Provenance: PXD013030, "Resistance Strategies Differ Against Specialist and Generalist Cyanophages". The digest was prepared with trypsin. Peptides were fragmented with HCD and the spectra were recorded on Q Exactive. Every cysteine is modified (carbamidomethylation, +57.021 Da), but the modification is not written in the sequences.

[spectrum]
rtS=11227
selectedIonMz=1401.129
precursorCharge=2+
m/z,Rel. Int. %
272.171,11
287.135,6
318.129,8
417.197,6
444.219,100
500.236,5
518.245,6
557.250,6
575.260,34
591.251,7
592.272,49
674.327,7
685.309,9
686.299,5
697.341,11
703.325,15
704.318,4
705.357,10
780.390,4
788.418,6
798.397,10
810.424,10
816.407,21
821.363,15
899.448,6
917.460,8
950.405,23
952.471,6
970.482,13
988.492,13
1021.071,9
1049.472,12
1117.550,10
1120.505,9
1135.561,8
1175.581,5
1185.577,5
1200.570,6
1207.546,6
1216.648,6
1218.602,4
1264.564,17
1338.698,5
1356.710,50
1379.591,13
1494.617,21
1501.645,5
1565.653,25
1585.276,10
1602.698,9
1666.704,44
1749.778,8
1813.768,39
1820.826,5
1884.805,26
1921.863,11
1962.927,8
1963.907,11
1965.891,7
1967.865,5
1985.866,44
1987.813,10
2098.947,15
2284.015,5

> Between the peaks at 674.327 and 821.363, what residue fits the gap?
The residue matching the gap of 147.036 is methionine (M) with oxidation, residue mass 147.035.

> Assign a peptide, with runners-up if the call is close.
TTDVTGQITAFTADDGSAVEM[+15.9949]VMPGDR
ID confidence: 90%
Not ruled out: TTDVTGQITAFTADDGSAVEMVM[+15.9949]PGDR (10%)
The site of the modification is ambiguous.

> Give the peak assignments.
int TGQ 287.135, b(3) 318.129, b(4) 417.197, y(4) 444.219, b(5)-H2O 500.236, b(5) 518.245, b(6)-H2O 557.250, y(6) 674.327, b(7)-H2O 685.309, b(7)-NH3 686.299, b(7) 703.325, a(8) 788.418, b(8)-H2O 798.397, b(8) 816.407, y(7) 821.363, b(9)-H2O 899.448, b(9) 917.460, y(8) 950.405, b(10)-H2O 970.482, b(10) 988.492, y(9) 1049.472, b(11)-H2O 1117.550, y(10) 1120.505, b(11) 1135.561, y(12)-CH4SO 1200.570, y(11) 1207.546, b(12)-H2O 1218.602, y(12) 1264.564, y(13) 1379.591, y(14) 1494.617, y(15) 1565.653, y(16)-CH4SO 1602.698, y(16) 1666.704, y(17)-CH4SO 1749.778, y(17) 1813.768, y(18) 1884.805, y(19)-CH4SO 1921.863, y(19) 1985.866, y(20) 2098.947, y(22) 2284.015